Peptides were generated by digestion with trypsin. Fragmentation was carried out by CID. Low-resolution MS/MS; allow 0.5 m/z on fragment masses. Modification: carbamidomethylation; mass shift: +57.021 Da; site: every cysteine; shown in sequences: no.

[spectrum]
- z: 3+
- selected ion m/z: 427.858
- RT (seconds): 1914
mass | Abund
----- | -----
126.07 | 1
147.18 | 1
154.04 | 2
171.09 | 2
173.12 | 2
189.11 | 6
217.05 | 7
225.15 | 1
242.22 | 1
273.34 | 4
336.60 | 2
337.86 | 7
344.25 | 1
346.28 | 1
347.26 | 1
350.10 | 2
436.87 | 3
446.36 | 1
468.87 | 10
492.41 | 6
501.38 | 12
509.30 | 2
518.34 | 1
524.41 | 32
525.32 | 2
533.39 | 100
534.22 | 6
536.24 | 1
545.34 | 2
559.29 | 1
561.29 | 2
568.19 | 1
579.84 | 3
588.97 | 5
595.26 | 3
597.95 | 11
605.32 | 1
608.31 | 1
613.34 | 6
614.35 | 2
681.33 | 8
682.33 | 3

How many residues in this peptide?
10 residues long.

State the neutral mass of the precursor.
Using (m/z − 1.00728) × 3, the mass is 1280.552 Da.

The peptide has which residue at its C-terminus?
The residue is lysine (K).

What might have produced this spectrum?
SEEM(+15.99)DELREK - 0.99

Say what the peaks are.
a2 189.11, b2 217.05, y4^2 273.34, y5^2 337.86, y7^2 468.87, y8-H2O^2 524.41, y8^2 533.39, y9^2 597.95

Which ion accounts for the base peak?
The peak at m/z 533.39 is y8^2: the last 8 residues (EMDELREK), charge 2+.

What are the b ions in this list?
b2.